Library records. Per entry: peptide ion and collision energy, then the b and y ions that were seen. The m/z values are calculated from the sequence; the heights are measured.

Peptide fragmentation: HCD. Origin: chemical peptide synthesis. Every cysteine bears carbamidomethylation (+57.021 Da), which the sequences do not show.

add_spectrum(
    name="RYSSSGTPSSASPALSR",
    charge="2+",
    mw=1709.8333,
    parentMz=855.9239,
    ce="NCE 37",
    mz_array=[175.119, 262.151, 320.172, 375.235, 446.272, 494.236, 543.325, 581.268, 630.357, 638.289, 701.394, 739.337, 788.426, 875.458, 923.422, 972.511, 1010.454, 1073.559, 1081.491, 1130.580, 1168.523, 1217.612, 1304.644, 1336.613, 1391.676, 1536.729, 1554.740],
    intensity_array=[100.0, 20.0, 7.0, 12.0, 6.0, 7.0, 37.0, 8.0, 15.0, 8.0, 15.0, 71.0, 19.0, 8.0, 11.0, 95.0, 21.0, 7.0, 26.0, 31.0, 62.0, 16.0, 22.0, 26.0, 39.0, 20.0, 42.0],
    annotation=["y1", "y2", "b2", "y3", "y4", "b4", "y5", "b5", "y6", "b6", "y7", "b7", "y8", "y9", "b9", "y10", "b10", "y11", "b11", "y12", "b12", "y13", "y14", "b14", "y15", "b16", "y16"]
)

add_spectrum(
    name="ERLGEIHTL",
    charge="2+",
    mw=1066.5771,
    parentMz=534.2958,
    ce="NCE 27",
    mz_array=[233.150, 370.208, 418.225, 468.749, 469.775, 483.293, 585.299, 698.383, 835.442],
    intensity_array=[26.1, 13.0, 100.0, 95.7, 13.0, 8.7, 34.8, 69.6, 34.8],
    annotation=["y2", "y3", "b7(2+)", "b8(2+)", "y8(2+)", "y4", "b5", "b6", "b7"]
)

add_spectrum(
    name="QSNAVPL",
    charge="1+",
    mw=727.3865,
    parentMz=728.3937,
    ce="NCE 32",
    mz_array=[216.098, 229.155, 328.223, 330.141, 401.178, 500.246],
    intensity_array=[21.0, 26.0, 2.0, 18.0, 100.0, 37.0],
    annotation=["b2", "y2", "y3", "b3", "b4", "b5"]
)